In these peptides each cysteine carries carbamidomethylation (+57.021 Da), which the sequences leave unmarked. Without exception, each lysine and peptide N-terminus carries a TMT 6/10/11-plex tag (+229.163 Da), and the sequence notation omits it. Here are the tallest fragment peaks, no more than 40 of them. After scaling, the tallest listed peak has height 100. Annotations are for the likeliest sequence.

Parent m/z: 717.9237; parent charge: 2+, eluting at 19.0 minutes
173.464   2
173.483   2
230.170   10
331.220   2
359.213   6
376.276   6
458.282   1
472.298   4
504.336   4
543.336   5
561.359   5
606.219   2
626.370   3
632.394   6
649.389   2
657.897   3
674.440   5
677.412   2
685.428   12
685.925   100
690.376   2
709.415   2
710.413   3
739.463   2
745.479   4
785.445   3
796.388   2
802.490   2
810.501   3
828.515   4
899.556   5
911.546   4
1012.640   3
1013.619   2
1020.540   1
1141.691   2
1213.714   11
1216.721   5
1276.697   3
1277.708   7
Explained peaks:
376.276,y(1)
504.336,y(2)
561.359,y(3)
632.394,y(4)
745.479,y(5)
359.213,b(1)
472.298,b(2)
543.336,b(3)
690.376,b(4)
828.515,y(6)-CH4SO
899.556,y(7)-CH4SO
1012.640,y(8)-CH4SO
626.370,b(4)-CH4SO
739.463,b(5)-CH4SO
785.445,b(5)-H2O
331.220,a(1)
685.925,parent-CH4SO++
709.415,parent-NH3++
230.170,tag ion
Leading candidate: ELAM[Oxidation]IAGQK
How sure: 99%
Could also be: none found
Modifications: oxidation on M4; Chemical formula: C57[13C]8H113N13[15N]2O18S; Calculated mass: 1433.8318 Da; Share of listed intensity explained: 70%; Bond coverage: 8 of 8; Residues whose order the peaks leave open: none

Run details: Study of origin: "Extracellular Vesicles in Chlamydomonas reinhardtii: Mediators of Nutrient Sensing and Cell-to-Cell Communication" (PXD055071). The sample was prepared from Chlamydomonas reinhardtii. Experimental condition: material: extracellular vesicles from culture medium. The sample was digested using trypsin. Setup: Orbitrap Fusion, HCD.